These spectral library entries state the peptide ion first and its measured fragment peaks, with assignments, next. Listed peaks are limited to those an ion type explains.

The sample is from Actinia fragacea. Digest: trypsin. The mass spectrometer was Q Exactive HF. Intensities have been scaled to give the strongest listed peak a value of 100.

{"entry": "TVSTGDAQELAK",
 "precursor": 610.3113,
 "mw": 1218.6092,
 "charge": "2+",
 "msms": [[101.071, 6.1, "Q immonium"], [129.102, 10.9, "y1-H2O"], [130.086, 3.9, "y1-NH3"], [147.112, 7.2, "y1"], [161.092, 2.6, "ST-CO internal"], [171.076, 3.8, "ST-H2O internal"], [173.128, 100.0, "a2"], [189.086, 6.9, "ST internal"], [201.123, 27.8, "b2"], [218.149, 3.7, "y2"], [270.144, 2.6, "b3-H2O"], [288.154, 2.9, "b3"], [331.234, 3.7, "y3"], [371.190, 2.4, "b4-H2O"], [460.275, 5.4, "y4"], [588.331, 3.3, "y5"], [601.304, 3.0, "prec-H2O 2+"], [659.371, 6.2, "y6"], [774.395, 4.5, "y7"], [831.418, 17.9, "y8"], [932.464, 9.2, "y9"], [1019.498, 48.5, "y10"]]}
Estimated confidence: near certain, 99%